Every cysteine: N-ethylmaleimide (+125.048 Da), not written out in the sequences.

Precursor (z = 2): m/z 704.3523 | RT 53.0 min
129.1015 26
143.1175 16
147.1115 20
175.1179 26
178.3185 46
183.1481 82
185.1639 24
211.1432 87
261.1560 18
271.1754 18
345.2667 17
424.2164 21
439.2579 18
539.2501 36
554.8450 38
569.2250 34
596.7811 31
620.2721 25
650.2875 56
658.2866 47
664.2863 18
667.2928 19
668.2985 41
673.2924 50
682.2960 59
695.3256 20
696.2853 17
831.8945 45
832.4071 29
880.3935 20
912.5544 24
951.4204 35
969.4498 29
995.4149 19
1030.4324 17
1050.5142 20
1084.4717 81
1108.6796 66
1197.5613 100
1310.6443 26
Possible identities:
1. PLIDTESIDYNK: 0.99
PTMs: none | Precursor mass error: -2.0 ppm | Bond coverage: 8 of 11 | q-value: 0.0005 | Order not shown by the fragments: T5-I8
Ions assigned:
129.1015  y1-H2O
147.1115  y1
183.1481  a2
211.1432  b2
261.1560  y2
424.2164  y3
439.2579  b4
539.2501  y4
969.4498  y8
1084.4717  y9
1197.5613  y10
1310.6443  y11

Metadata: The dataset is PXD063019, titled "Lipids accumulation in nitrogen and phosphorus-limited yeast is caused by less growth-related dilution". The study's record names Yarrowia lipolytica and Rhodotorula toruloides. Experimental condition: strain: IFO0880; material: cells; method: label-free data-dependent acquisition, Orbitrap Fusion Lumos. The enzyme used for digestion was trypsin. Dissociation method: HCD.